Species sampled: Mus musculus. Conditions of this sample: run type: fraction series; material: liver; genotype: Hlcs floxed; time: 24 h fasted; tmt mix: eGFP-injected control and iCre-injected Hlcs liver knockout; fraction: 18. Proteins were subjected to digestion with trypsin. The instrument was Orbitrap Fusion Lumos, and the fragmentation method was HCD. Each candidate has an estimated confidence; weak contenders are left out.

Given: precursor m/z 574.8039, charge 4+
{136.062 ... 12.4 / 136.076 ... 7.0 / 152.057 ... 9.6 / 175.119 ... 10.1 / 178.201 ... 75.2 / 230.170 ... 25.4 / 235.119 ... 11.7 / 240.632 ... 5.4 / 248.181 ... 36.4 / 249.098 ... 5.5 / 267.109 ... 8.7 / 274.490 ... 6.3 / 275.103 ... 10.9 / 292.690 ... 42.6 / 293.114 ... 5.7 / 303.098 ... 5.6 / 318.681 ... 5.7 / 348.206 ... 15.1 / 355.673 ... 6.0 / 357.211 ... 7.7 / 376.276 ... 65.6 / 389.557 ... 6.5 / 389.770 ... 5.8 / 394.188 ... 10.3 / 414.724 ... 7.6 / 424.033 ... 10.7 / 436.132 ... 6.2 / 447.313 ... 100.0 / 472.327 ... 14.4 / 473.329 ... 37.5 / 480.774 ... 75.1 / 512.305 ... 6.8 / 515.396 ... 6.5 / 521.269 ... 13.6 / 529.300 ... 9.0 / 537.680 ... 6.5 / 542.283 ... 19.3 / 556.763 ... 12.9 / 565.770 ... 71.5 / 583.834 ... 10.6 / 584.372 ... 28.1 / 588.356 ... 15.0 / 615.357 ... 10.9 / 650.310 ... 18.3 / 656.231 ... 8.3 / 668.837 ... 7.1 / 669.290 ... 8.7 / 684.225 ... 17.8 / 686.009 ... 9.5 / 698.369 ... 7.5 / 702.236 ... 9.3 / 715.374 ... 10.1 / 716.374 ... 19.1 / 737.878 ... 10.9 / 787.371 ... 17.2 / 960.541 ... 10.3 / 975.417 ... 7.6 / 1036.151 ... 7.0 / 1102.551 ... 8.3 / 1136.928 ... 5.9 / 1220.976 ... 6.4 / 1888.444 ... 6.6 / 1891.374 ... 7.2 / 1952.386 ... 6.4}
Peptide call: [TMT6plex]-K[TMT6plex]EEDPHTTLHETASSR - fairly high
Calculated mass: 2295.1861 Da
Mass error: +0.2 ppm
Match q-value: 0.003
Order not shown by the fragments: K1-D4, T7-L9, T12-S15
Labelled peaks:
{136.062 ... 12.4 n/a / 136.076 ... 7.0 n/a / 152.057 ... 9.6 n/a / 175.119 ... 10.1 y1 / 178.201 ... 75.2 n/a / 230.170 ... 25.4 tag ion / 235.119 ... 11.7 n/a / 240.632 ... 5.4 n/a / 248.181 ... 36.4 n/a / 249.098 ... 5.5 n/a / 267.109 ... 8.7 n/a / 274.490 ... 6.3 n/a / 275.103 ... 10.9 n/a / 292.690 ... 42.6 n/a / 293.114 ... 5.7 n/a / 303.098 ... 5.6 n/a / 318.681 ... 5.7 n/a / 348.206 ... 15.1 n/a / 355.673 ... 6.0 n/a / 357.211 ... 7.7 n/a / 376.276 ... 65.6 n/a / 389.557 ... 6.5 n/a / 389.770 ... 5.8 n/a / 394.188 ... 10.3 y7++ / 414.724 ... 7.6 n/a / 424.033 ... 10.7 n/a / 436.132 ... 6.2 n/a / 447.313 ... 100.0 n/a / 472.327 ... 14.4 n/a / 473.329 ... 37.5 n/a / 480.774 ... 75.1 b4++ / 512.305 ... 6.8 n/a / 515.396 ... 6.5 n/a / 521.269 ... 13.6 y5 / 529.300 ... 9.0 b5++ / 537.680 ... 6.5 n/a / 542.283 ... 19.3 n/a / 556.763 ... 12.9 n/a / 565.770 ... 71.5 n/a / 583.834 ... 10.6 n/a / 584.372 ... 28.1 n/a / 588.356 ... 15.0 n/a / 615.357 ... 10.9 n/a / 650.310 ... 18.3 y6 / 656.231 ... 8.3 n/a / 668.837 ... 7.1 y12++ / 669.290 ... 8.7 n/a / 684.225 ... 17.8 n/a / 686.009 ... 9.5 n/a / 698.369 ... 7.5 n/a / 702.236 ... 9.3 n/a / 715.374 ... 10.1 n/a / 716.374 ... 19.1 n/a / 737.878 ... 10.9 n/a / 787.371 ... 17.2 y7 / 960.541 ... 10.3 b4 / 975.417 ... 7.6 n/a / 1036.151 ... 7.0 n/a / 1102.551 ... 8.3 y10 / 1136.928 ... 5.9 n/a / 1220.976 ... 6.4 n/a / 1888.444 ... 6.6 n/a / 1891.374 ... 7.2 n/a / 1952.386 ... 6.4 n/a}